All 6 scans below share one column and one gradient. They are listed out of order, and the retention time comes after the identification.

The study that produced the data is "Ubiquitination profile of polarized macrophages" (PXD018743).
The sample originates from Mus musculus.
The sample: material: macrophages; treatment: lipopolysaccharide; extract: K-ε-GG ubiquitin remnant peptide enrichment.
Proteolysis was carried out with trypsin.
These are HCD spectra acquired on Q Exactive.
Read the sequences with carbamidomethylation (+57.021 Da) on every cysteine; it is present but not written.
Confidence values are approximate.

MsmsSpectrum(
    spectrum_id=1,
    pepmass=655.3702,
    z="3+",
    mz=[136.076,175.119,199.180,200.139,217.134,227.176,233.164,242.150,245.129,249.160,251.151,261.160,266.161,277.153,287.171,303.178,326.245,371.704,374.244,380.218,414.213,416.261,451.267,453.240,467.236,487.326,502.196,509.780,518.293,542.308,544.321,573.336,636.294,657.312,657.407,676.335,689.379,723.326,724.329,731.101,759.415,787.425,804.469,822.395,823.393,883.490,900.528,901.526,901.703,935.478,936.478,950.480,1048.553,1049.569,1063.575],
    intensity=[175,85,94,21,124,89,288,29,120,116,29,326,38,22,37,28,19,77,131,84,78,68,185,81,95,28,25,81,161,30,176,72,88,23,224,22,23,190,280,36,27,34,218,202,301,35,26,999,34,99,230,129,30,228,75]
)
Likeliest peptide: YLHKFFNIPFLQLQR
Chance of being right: 0.99
Fragment ions: imm. Y at 136.08, y(1)+ at 175.12, internal-PF-CO at 217.13, internal-FL-CO at 233.16, internal-LQ at 242.15, internal-PF at 245.13, a(2)+ at 249.16, internal-LH at 251.15, internal-FL at 261.16, internal-HK at 266.16, b(2)+ at 277.15, y(2)+ at 303.18, b(3)+ at 414.21, y(3)+ at 416.26, y(7)++ at 451.27, b(7)-NH3++ at 467.24, b(4)+ at 542.31, y(4)+ at 544.32, y(5)+ at 657.41, b(5)+ at 689.38, y(6)+ at 804.47, y(7)+ at 901.53, b(7)+ at 950.48, b(8)+ at 1063.58
Retention time: 76.1 min

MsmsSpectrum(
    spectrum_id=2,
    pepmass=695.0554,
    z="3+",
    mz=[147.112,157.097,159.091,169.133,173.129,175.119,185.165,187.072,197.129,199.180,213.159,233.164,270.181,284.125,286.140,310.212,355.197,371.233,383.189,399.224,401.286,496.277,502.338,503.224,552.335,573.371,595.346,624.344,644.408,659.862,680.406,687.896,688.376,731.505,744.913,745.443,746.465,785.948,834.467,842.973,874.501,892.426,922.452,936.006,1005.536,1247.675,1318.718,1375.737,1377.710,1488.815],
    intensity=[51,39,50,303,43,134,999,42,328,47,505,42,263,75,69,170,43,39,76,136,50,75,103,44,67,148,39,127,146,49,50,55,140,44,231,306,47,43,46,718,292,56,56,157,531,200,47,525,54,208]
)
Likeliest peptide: LVGEPVLGAK[GG]METAATLLR
Chance of being right: 0.99
Fragment ions: internal-VG at 157.10, internal-PV-CO at 169.13, y(1)+ at 175.12, a(2)+ at 185.17, internal-GE at 187.07, internal-PV at 197.13, b(2)+ at 213.16, b(3)+ at 270.18, internal-GEP at 284.13, internal-VGE at 286.14, internal-PVL at 310.21, internal-VGEP at 383.19, b(4)+ at 399.22, y(3)+ at 401.29, b(5)+ at 496.28, y(4)+ at 502.34, y(5)+ at 573.37, b(6)+ at 595.35, y(10)++ at 624.34, y(6)+ at 644.41, y(11)++ at 659.86, internal-PVLGAK[GG] at 680.41, y(12)++ at 688.38, y(13)++ at 744.91, y(15)-NH3++ at 834.47, y(15)++ at 842.97, y(8)+ at 874.50, y(17)++ at 936.01, y(9)+ at 1005.54, y(10)+ at 1247.68, y(11)+ at 1318.72, y(12)+ at 1375.74, y(13)+ at 1488.82
Retention time: 72.4 min

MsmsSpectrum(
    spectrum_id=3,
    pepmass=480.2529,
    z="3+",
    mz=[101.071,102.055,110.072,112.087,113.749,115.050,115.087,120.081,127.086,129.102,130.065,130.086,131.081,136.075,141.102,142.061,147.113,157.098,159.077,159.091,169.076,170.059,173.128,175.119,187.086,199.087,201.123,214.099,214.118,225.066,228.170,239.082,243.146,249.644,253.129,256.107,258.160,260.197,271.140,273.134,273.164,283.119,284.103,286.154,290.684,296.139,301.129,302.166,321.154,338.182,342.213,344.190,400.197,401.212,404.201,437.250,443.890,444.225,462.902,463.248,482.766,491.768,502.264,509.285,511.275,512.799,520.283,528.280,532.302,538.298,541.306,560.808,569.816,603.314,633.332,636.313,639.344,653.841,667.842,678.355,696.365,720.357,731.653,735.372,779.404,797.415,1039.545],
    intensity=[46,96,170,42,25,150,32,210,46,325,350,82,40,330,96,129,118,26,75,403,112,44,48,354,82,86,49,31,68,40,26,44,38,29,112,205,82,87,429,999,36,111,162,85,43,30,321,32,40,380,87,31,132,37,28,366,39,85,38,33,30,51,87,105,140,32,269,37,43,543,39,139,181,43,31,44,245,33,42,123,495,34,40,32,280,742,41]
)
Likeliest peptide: NWVK[GG]TGTTVYR
Chance of being right: 0.99
Fragment ions: imm. R-NH3 at 112.09, internal-TG-CO at 131.08, imm. Y at 136.08, internal-TG at 159.08, imm. W at 159.09, internal-TV-CO at 173.13, y(1)+ at 175.12, internal-TV at 201.12, internal-WV-CO at 258.16, a(2)+ at 273.13, b(2)-H2O+ at 283.12, b(2)-NH3+ at 284.10, internal-WV at 286.15, b(2)+ at 301.13, y(2)-NH3+ at 321.15, y(2)+ at 338.18, internal-VK[GG] at 342.21, internal-K[GG]T at 344.19, b(3)+ at 400.20, internal-K[GG]TG at 401.21, y(3)+ at 437.25, internal-K[GG]TGT at 502.26, y(8)-H2O++ at 511.28, y(8)++ at 520.28, y(4)+ at 538.30, y(9)-H2O++ at 560.81, y(9)++ at 569.82, y(5)+ at 639.34, y(10)-H2O++ at 653.84, y(6)-H2O+ at 678.36, y(6)+ at 696.37, y(7)-H2O+ at 779.40, y(7)+ at 797.42, y(8)+ at 1039.55
Retention time: 40.2 min

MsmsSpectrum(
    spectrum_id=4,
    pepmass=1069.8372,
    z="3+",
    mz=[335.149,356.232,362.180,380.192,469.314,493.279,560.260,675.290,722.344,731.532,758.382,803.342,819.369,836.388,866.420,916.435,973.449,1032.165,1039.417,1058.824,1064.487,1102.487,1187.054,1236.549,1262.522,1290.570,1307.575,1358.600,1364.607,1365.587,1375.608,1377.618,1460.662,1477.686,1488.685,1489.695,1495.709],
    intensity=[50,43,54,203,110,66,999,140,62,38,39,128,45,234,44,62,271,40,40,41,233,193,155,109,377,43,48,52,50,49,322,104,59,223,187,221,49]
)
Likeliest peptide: ELHLNDNPMGDAGLK[GG]LLCEGLQDPQCR
Chance of being right: 0.99
Fragment ions: y(2)+ at 335.15, internal-LK[GG] at 356.23, b(3)-H2O+ at 362.18, b(3)+ at 380.19, internal-LK[GG]L at 469.31, b(4)+ at 493.28, y(4)+ at 560.26, y(5)+ at 675.29, b(6)+ at 722.34, y(6)+ at 803.34, b(7)-NH3+ at 819.37, b(7)+ at 836.39, y(7)+ at 916.44, y(8)+ at 973.45, b(9)+ at 1064.49, y(9)+ at 1102.49, b(11)+ at 1236.55, y(10)+ at 1262.52, b(12)+ at 1307.58, y(11)-NH3+ at 1358.60, b(13)+ at 1364.61, y(11)+ at 1375.61, b(14)-NH3+ at 1460.66, b(14)+ at 1477.69, y(12)+ at 1488.69, y(12)+ iso1 at 1489.70
Retention time: 75.3 min

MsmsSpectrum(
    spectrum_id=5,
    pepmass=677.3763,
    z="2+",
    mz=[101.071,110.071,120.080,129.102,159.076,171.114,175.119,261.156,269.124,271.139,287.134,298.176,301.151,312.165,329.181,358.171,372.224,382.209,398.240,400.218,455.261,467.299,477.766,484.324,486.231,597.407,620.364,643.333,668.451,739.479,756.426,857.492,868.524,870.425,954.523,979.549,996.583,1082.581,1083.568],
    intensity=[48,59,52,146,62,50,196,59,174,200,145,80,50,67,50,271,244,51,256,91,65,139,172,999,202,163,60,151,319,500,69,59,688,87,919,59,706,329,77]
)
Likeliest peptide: DK[GG]QEAAIPLVR
Chance of being right: 0.99
Fragment ions: imm. Q at 101.07, y(1)+ at 175.12, b(2)+ at 358.17, y(4)-NH3+ at 467.30, y(4)+ at 484.32, b(3)+ at 486.23, y(5)+ at 597.41, y(6)+ at 668.45, y(7)+ at 739.48, y(8)+ at 868.52, b(7)+ at 870.43, y(9)-NH3+ at 979.55, y(9)+ at 996.58
Retention time: 44.1 min

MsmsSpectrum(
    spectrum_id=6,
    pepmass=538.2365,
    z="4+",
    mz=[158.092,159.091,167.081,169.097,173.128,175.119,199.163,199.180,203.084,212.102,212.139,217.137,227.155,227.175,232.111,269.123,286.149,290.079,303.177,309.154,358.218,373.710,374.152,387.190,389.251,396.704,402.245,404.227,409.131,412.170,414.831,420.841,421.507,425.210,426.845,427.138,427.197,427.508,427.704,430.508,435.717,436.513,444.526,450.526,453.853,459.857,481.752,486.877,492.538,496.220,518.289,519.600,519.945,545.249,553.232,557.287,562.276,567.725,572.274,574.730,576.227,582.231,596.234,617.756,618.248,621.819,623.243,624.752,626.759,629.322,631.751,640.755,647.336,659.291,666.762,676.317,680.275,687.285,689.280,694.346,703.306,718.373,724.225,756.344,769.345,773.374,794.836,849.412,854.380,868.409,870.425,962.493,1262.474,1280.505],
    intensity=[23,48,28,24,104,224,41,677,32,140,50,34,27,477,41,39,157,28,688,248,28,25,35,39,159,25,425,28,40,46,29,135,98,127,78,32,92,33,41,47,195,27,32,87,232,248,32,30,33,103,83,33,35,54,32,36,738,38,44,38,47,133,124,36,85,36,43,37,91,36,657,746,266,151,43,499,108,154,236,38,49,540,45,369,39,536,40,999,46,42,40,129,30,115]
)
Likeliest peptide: ECHCHK[GG]GWAPPNCVQR
Chance of being right: 0.99
Fragment ions: y(1)-NH3+ at 158.09, imm. W at 159.09, internal-AP at 169.10, y(1)+ at 175.12, internal-PN at 212.10, y(2)-NH3+ at 286.15, b(2)+ at 290.08, y(2)+ at 303.18, internal-PPN at 309.15, internal-NCV at 374.15, y(6)++ at 387.19, y(3)+ at 402.25, b(3)-H2O+ at 409.13, b(3)+ at 427.14, b(9)+++ at 427.51, y(7)++ at 435.72, b(10)+++ at 459.86, y(4)-NH3+ at 545.25, internal-K[GG]GWA at 557.29, y(4)+ at 562.28, b(8)-H2O++ at 596.23, b(9)-H2O++ at 631.75, b(9)++ at 640.76, y(5)-NH3+ at 659.29, y(5)+ at 676.32, b(10)-H2O++ at 680.28, b(10)++ at 689.28, b(5)+ at 724.23, y(6)-NH3+ at 756.34, y(6)+ at 773.37, b(12)++ at 794.84, y(7)+ at 870.43, b(9)+ at 1280.51
Retention time: 29.5 min